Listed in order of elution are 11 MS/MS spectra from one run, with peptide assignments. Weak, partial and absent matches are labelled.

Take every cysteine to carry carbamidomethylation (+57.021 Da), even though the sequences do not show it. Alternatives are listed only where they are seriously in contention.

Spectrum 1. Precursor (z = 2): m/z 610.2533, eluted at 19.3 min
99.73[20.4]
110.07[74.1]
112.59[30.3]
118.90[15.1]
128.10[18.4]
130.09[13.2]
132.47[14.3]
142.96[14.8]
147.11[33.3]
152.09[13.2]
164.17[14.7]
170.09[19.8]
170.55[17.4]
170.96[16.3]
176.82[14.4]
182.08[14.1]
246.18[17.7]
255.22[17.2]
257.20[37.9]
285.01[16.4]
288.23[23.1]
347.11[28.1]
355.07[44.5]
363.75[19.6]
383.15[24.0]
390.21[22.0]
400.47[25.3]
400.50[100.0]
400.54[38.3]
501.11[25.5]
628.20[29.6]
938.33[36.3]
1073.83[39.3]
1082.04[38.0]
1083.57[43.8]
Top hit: NMHECACAVK
Match confidence: 0.90
PTMs: only the fixed ones | Precursor mass error: -1.9 ppm | Intensity explained: 17% | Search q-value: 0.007 | Neutral mass: 1218.492 Da
Peak labels: y1 at 147.11, y2 at 246.18, b3 at 383.15, y1-NH3 at 130.09, imm(H) at 110.07

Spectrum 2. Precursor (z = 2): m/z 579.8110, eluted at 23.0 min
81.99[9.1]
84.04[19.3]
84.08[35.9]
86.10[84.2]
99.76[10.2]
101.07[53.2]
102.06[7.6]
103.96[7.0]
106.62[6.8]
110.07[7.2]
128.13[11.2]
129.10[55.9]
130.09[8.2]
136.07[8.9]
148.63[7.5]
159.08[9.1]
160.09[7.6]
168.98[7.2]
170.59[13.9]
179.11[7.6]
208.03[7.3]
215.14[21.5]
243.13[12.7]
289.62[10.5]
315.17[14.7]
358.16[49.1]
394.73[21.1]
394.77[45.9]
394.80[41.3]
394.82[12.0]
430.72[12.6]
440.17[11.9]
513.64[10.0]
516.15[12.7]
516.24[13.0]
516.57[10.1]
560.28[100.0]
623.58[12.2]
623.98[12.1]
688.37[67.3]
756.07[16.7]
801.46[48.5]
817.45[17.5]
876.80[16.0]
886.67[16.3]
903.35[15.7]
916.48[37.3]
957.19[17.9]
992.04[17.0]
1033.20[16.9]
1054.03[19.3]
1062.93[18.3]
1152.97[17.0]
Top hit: LEDLKAENAR
Match confidence: 0.90
PTMs: none | Precursor mass error: +2.9 ppm | Intensity explained: 42% | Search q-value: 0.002 | Neutral mass: 1157.607 Da
Peak labels: y5 at 560.28, y6 at 688.37, y7 at 801.46, y8 at 916.48, b2 at 243.13, b3 at 358.16, a2 at 215.14, imm(E-H2O) at 84.04, imm(K-NH3) at 84.08, imm(L/I) at 86.10, imm(E) at 102.06

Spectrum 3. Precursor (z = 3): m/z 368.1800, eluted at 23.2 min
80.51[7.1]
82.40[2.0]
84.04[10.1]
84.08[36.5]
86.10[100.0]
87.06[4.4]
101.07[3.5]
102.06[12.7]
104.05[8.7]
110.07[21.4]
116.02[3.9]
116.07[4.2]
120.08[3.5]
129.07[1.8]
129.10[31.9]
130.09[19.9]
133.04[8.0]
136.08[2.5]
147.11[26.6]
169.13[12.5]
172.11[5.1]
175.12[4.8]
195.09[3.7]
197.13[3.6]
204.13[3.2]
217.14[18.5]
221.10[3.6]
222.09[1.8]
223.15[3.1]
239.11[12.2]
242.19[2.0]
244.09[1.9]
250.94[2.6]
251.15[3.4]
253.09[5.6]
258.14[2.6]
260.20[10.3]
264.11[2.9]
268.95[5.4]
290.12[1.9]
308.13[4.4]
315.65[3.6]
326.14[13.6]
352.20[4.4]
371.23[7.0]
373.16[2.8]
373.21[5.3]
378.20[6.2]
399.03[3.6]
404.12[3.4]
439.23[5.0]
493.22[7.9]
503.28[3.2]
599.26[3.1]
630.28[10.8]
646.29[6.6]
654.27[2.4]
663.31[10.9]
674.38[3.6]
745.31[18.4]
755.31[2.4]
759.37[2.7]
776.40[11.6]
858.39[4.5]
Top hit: IMLDHDSSGK
Match confidence: 0.90
PTMs: none | Precursor mass error: +5.2 ppm | Intensity explained: 58% | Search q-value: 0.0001 | Neutral mass: 1101.518 Da
Peak labels: y1 at 147.11, y2 at 204.13, y4 at 378.20, y5 at 493.22, y6 at 630.28, y6++ at 315.65, y7 at 745.31, y7++ at 373.16, y8 at 858.39, y1-H2O at 129.10, y1-NH3 at 130.09, a2 at 217.14, DH internal at 253.09, imm(K-NH3) at 84.08, imm(L/I) at 86.10, imm(M) at 104.05, imm(H) at 110.07
Probable co-eluting peptide: STHICNELK (3+), giving y2 at 260.20, b3 at 326.14, b4 at 439.23, y4 at 503.28, b5 at 599.26, y5 at 663.31, y6 at 776.40

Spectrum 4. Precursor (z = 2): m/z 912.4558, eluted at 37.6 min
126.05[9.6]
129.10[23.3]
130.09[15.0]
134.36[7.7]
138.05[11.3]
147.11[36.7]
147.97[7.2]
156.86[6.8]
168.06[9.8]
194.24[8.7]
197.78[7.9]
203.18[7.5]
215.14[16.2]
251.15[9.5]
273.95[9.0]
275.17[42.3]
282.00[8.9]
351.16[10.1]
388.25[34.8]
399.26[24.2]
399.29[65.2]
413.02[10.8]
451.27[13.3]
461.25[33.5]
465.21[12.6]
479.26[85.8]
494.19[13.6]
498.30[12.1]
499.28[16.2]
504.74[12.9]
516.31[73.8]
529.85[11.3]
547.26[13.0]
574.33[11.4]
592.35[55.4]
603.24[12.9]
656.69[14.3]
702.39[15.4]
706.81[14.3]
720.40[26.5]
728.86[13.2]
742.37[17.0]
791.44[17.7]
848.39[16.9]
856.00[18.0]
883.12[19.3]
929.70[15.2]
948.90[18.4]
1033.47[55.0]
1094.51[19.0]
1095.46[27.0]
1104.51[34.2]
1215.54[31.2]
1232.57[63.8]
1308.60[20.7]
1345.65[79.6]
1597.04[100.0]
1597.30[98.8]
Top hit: LHDLLDKSDPVDNSQK
Match confidence: 0.90
PTMs: none | Precursor mass error: -5.0 ppm | Intensity explained: 33% | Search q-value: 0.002 | Neutral mass: 1822.897 Da
Peak labels: y1 at 147.11, y2 at 275.17, y11 at 1232.57, y12 at 1345.65, b2 at 251.15, b4 at 479.26, b5 at 592.35, y1-H2O at 129.10, y1-NH3 at 130.09, y11-NH3 at 1215.54, b4-H2O at 461.25, b5-H2O at 574.33, a4 at 451.27

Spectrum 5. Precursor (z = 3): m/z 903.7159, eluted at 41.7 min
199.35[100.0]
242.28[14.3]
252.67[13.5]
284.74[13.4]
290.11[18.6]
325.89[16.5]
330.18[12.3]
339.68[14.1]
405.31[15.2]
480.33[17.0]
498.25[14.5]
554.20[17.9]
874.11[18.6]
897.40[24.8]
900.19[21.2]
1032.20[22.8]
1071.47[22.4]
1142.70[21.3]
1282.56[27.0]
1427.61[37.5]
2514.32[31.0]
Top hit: MGTM(ox)SSFGPSHFSGPNSSTMQTSSSR
Match confidence: 0.50
Next best: M(ox)GTMSSFGPSHFSGPNSSTMQTSSSR [0.10]
Neutral mass: 2708.126 Da
Peak labels for the first candidate: y8 at 897.40, y10 at 1071.47, y12 at 1282.56, b3 at 290.11

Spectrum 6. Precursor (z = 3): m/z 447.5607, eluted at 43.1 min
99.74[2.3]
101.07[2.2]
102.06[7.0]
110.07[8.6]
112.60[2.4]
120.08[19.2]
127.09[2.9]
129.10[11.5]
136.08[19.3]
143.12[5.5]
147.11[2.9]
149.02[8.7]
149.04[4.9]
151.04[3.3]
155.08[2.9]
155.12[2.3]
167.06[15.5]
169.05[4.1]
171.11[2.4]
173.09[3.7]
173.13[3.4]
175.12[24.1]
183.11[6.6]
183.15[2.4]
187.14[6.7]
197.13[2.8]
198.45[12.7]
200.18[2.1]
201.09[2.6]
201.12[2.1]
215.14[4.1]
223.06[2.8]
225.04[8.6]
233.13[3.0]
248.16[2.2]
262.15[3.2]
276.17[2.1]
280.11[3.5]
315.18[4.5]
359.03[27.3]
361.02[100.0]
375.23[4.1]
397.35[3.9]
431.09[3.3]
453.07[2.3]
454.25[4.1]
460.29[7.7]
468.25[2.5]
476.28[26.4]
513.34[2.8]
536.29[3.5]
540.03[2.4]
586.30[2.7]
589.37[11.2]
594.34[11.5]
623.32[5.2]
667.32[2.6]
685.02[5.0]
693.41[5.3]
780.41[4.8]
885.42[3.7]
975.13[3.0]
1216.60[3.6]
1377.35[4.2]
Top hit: SSESTPYITISR
Match confidence: 0.90
PTMs: none | Precursor mass error: -1.3 ppm | Intensity explained: 20% | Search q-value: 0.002 | Neutral mass: 1339.660 Da
Peak labels: y1 at 175.12, y2 at 262.15, y3 at 375.23, y4 at 476.28, y5 at 589.37, imm(E) at 102.06, imm(Y) at 136.08

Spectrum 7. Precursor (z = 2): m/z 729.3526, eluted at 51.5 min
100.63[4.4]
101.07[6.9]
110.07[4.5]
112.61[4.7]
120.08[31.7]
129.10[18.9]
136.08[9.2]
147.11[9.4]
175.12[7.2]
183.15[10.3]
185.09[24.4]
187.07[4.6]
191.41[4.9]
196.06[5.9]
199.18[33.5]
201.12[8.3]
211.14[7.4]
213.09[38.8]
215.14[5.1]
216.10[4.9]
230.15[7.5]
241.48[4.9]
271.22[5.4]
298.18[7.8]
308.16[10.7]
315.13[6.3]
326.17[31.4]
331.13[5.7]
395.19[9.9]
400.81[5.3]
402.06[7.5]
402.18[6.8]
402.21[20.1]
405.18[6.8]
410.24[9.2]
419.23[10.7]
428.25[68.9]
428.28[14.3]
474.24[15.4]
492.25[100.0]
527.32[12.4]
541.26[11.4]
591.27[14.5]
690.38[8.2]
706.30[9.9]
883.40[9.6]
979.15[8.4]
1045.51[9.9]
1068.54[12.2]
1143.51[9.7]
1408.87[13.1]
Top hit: DPLSGAYYVPTM(ox)K
Match confidence: 0.99
PTMs: oxidation on M12 | Precursor mass error: -0.1 ppm | Intensity explained: 57% | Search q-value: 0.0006 | Neutral mass: 1456.691 Da
Peak labels: y1 at 147.11, y3 at 395.19, y4 at 492.25, y9 at 1045.51, b2 at 213.09, b3 at 326.17, b6 at 541.26, y1-H2O at 129.10, y2-CH4SO at 230.15, y4-CH4SO at 428.25, y4-H2O at 474.24, y5-CH4SO at 527.32, y6-CH4SO at 690.38, y10-CH4SO at 1068.54, b3-H2O at 308.16, a2 at 185.09, a3 at 298.18, SGA internal at 216.10, imm(Y) at 136.08

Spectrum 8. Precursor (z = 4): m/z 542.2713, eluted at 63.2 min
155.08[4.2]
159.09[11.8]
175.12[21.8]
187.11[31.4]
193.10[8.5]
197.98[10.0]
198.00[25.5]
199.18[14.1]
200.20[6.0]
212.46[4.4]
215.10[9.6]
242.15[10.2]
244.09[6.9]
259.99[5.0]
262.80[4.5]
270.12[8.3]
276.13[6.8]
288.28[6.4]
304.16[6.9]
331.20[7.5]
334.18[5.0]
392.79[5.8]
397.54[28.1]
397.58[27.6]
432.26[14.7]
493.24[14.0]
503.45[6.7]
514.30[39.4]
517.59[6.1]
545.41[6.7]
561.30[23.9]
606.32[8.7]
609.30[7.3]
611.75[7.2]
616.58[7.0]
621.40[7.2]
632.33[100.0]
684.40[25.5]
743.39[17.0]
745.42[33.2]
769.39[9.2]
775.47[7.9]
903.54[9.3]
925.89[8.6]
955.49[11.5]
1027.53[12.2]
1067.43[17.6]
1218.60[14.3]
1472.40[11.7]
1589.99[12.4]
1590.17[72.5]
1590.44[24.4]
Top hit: LQNEVDHLEDDLLAEKER
Match confidence: 0.90
PTMs: none | Precursor mass error: -1.8 ppm | Intensity explained: 27% | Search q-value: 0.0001 | Neutral mass: 2165.056 Da
Peak labels: y1 at 175.12, y2 at 304.16, y3 at 432.26, y4 at 561.30, y5 at 632.33, y6 at 745.42, y10++ at 609.30, b2 at 242.15

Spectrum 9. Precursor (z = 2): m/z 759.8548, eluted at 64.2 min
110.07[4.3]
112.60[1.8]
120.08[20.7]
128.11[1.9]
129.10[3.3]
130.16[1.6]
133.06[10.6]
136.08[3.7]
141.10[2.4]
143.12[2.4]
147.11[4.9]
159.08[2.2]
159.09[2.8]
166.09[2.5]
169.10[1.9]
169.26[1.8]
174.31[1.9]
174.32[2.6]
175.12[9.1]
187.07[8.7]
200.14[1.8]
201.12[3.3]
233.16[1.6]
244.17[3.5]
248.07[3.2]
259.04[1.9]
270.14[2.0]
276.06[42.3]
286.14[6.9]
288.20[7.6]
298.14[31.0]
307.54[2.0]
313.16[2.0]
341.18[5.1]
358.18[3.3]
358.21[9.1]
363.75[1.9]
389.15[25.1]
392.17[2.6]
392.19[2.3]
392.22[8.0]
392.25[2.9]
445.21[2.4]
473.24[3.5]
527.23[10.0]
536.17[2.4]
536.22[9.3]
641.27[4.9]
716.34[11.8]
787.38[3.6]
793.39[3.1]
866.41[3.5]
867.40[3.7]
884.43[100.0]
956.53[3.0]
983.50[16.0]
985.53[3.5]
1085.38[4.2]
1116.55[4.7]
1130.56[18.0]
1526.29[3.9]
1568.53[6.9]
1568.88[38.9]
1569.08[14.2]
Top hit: DCIFVPAGWDNPK
Match confidence: 0.99
PTMs: only the fixed ones | Precursor mass error: -1.5 ppm | Intensity explained: 58% | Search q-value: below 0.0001 | Neutral mass: 1517.695 Da
Peak labels: y1 at 147.11, y2 at 244.17, y3 at 358.21, y4 at 473.24, y6 at 716.34, y7 at 787.38, y8 at 884.43, y9 at 983.50, y10 at 1130.56, b2 at 276.06, b3 at 389.15, b4 at 536.22, y1-H2O at 129.10, y3-NH3 at 341.18, y8-H2O at 866.41, y8-NH3 at 867.40, a2 at 248.07, PA-CO internal at 141.10, PA internal at 169.10, PAGWD internal at 527.23, PAGWDN internal at 641.27, imm(F) at 120.08, imm(W) at 159.09

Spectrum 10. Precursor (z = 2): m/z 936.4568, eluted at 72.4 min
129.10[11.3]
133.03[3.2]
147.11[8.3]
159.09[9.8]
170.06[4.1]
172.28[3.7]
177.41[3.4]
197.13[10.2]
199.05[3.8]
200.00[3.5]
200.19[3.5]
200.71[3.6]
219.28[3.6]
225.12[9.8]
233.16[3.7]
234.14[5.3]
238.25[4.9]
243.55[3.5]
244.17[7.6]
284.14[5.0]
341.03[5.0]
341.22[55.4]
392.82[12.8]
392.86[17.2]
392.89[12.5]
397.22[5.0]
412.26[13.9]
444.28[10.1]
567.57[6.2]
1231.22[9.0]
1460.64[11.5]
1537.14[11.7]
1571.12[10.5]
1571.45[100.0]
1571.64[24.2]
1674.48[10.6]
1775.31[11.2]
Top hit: WPLQGWSATFGGGDAPPK
Match confidence: 0.90
PTMs: none | Precursor mass error: -0.6 ppm | Intensity explained: 29% | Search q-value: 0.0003 | Neutral mass: 1870.899 Da
Peak labels: y1 at 147.11, y2 at 244.17, y3 at 341.22, y4 at 412.26, b2 at 284.14, b3 at 397.22, b14 at 1460.64, y1-H2O at 129.10, imm(W) at 159.09

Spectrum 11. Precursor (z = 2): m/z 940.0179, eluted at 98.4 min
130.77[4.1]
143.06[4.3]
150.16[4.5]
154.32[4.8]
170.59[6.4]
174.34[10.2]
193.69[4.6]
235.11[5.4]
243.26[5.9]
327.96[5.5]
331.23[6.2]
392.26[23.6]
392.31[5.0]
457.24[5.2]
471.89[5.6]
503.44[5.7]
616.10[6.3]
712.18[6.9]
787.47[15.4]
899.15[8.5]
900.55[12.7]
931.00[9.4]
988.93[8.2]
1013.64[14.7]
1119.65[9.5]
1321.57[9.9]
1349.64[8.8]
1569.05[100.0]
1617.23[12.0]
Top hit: GLSFAENFLLSGAAAVIAK
Match confidence: 0.60
Neutral mass: 1878.021 Da
Peak labels: y3 at 331.23, y9 at 787.47, y10 at 900.55, y11 at 1013.64, prec-H2O++ at 931.00

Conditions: The sample was taken from Schistosoma mansoni. Conditions of this sample: material: esophageal fragment of adult worm; time: adult, 45 days after mouse infection. Protein digestion was performed with trypsin. Instrument | Q Exactive HF.